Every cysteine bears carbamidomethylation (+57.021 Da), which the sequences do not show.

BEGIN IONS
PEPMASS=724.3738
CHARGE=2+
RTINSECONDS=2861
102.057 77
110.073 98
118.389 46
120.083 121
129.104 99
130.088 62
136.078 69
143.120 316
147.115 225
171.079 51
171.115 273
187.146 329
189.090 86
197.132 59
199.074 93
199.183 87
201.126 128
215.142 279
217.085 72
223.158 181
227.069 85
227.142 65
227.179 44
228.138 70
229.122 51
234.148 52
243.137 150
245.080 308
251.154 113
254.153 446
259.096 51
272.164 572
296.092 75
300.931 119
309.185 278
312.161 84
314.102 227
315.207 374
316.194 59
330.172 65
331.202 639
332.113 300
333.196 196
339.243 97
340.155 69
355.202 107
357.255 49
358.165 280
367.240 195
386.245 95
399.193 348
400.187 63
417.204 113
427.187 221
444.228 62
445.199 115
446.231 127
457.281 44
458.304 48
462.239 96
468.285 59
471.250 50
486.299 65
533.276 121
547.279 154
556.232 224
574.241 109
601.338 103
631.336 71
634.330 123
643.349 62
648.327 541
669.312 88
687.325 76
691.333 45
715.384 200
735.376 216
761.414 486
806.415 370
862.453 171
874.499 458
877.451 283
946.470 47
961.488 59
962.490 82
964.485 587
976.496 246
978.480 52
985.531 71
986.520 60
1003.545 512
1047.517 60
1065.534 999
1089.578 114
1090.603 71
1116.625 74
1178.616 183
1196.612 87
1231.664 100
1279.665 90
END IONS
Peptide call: ESDIELLTTDPSK, 99%
Modified residues: none | Molecular formula: C61H102N14O26 | Precursor mass error: +16.6 ppm | Explained intensity: 35% | From protein: Aspartate--tRNA(Asp/Asn) ligase (aspS, A0AAW9K0X2) | Residues: 457-469 | Protein's organism: Carnobacterium maltaromaticum | Measured neutral mass: 1446.733 Da
Identified fragments: 102.06 a1; 129.10 y1-H2O; 130.09 y1-NH3; 147.12 y1; 189.09 a2; 199.07 b2-H2O; 217.09 b2; 234.15 y2; 314.10 b3-H2O; 331.20 y3; 332.11 b3; 340.16 int. DIE-H2O; 358.17 int. DIE; 417.20 a4; 427.19 b4-H2O; 445.20 b4; 446.23 y4; 471.25 int. DIEL; 547.28 y5; 556.23 b5-H2O; 574.24 b5; 648.33 y6; 669.31 b6-H2O; 687.33 b6; 761.41 y7; 874.50 y8; 985.53 y9-H2O; 986.52 y9-NH3; 1003.55 y9; 1116.63 y10; 1231.66 y11

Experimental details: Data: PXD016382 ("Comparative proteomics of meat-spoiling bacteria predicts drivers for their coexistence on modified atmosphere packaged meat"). Conditions of this sample: material: bacterial cells; medium: meat simulation medium; time: exponential growth phase. Cleaved with trypsin. Instrument and fragmentation method: Q Exactive HF-X, HCD.